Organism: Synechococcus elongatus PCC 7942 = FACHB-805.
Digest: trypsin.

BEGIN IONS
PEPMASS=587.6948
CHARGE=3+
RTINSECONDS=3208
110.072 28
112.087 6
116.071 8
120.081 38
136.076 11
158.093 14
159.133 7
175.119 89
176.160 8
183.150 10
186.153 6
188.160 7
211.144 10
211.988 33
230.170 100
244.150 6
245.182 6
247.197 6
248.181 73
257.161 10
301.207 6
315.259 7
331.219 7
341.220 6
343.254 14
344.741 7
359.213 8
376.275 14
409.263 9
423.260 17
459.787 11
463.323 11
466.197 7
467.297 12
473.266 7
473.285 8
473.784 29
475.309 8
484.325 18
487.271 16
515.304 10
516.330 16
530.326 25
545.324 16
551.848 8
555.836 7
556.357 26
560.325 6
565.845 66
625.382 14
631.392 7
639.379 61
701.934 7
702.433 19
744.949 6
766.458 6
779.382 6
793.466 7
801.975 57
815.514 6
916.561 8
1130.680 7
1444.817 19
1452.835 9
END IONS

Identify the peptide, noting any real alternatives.
[+229.1629]-EK[+229.1629]ETIAFPIVR 99%

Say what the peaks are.
mz,ion
175.119,y1
484.325,y4
631.392,y5
702.433,y6
815.514,y7
916.561,y8
701.934,y10^2
359.213,b1
423.260,b3^2
473.784,b4^2
530.326,b5^2
1130.680,b6
565.845,b6^2
639.379,b7^2
158.093,y1-17
257.161,y2-17
467.297,y4-17
331.219,a1
112.087,Imm-R-17
120.081,Imm-F
230.170,whole tag

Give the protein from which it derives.
Carboxyl-terminal-processing protease (Synpcc7942_0712, Q31QC5), residues 193 to 203.

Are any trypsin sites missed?
1 missed: after K2.

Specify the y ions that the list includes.
y1, y4, y5, y6, y7, y8 and y10.

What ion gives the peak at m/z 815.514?
The peak at m/z 815.514 comes from y7, that is, the last 7 residues (IAFPIVR), charge 1+.